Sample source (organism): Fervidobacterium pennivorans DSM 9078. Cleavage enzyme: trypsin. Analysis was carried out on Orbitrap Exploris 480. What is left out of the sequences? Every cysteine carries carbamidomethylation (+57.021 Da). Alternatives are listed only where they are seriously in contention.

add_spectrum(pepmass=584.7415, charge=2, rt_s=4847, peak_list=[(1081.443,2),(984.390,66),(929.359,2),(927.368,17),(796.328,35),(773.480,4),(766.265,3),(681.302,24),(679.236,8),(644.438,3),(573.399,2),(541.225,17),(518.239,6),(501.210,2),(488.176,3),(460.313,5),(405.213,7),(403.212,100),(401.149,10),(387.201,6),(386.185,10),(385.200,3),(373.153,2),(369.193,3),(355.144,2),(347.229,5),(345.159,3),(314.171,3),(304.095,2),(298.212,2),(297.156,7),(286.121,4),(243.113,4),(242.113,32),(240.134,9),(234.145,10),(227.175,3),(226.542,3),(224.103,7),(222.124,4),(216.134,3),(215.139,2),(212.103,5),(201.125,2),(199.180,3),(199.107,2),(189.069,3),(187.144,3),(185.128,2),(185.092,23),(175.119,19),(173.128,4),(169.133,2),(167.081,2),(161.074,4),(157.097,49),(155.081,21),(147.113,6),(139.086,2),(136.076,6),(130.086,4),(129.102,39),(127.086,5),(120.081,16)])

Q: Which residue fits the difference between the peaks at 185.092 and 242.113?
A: For a gap of 57.021, the match is glycine (G), with residue mass 57.021.

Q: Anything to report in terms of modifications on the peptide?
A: None to report.

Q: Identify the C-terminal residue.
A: That is arginine (R).

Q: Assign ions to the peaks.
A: 403.212 (y3); 984.390 (y8); 157.097 (a2); 796.328 (y6); 242.113 (b3); 681.302 (y5); 185.092 (b2); 155.081 (int. PG); 175.119 (y1); 927.368 (y7); 541.225 (y9++); 386.185 (y3-NH3); 401.149 (int. PGMD); 679.236 (int. PGMDYD); 224.103 (b3-H2O); 518.239 (y4); 136.076 (imm. Y); 127.086 (int. PG-CO); 161.074 (int. GM-CO); 286.121 (int. PGM); 345.159 (a4); 488.176 (b5); 189.069 (int. GM); 385.200 (y3-H2O); 766.265 (b7); 1081.443 (y9); 167.081 (b2-H2O); 373.153 (b4); 355.144 (b4-H2O); 501.210 (y4-NH3); 304.095 (int. GMD)

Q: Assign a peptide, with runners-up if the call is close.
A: SPGMDYDPMR, secure, 99%